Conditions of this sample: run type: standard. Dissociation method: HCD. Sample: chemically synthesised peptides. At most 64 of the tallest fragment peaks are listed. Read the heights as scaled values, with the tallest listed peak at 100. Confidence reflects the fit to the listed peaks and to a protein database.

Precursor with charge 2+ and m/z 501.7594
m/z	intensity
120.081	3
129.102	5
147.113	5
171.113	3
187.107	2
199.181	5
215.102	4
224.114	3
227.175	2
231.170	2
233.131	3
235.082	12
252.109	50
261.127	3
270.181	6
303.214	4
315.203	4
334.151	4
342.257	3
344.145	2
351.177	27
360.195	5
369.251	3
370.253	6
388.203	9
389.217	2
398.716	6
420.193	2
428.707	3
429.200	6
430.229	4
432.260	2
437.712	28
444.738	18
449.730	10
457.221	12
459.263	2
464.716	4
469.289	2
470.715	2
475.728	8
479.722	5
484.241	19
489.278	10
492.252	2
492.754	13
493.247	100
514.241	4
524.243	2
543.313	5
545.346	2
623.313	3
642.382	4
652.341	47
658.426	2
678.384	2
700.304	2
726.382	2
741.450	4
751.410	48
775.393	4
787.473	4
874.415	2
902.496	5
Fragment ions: 147.113 is y1, 303.214 is y2, 432.260 is y3, 489.278 is y4, 652.341 is y5, 751.410 is y6, 444.738 is y7²⁺, 252.109 is b2, 351.177 is b3, 514.241 is b4, 700.304 is b6, 428.707 is b7²⁺, 129.102 is y1-H2O, 235.082 is b2-NH3, 334.151 is b3-NH3, 420.193 is b7-NH3²⁺, 224.114 is a2, 492.754 is parent-H2O²⁺, 493.247 is parent-NH3²⁺, 457.221 is int HVYG
First choice: NHVYGERK
Chance of being right: 0.99
Not ruled out: n/a
Mods: none; Molecular formula: C43H67N15O13; Calculated mass: 1001.5043 Da; Bonds covered: 7 of 7
Another precursor seems to contribute: VDEIIWVK (2+), giving 215.102 is b2, 344.145 is b3, 545.346 is y4, 658.426 is y5, 787.473 is y6, 902.496 is y7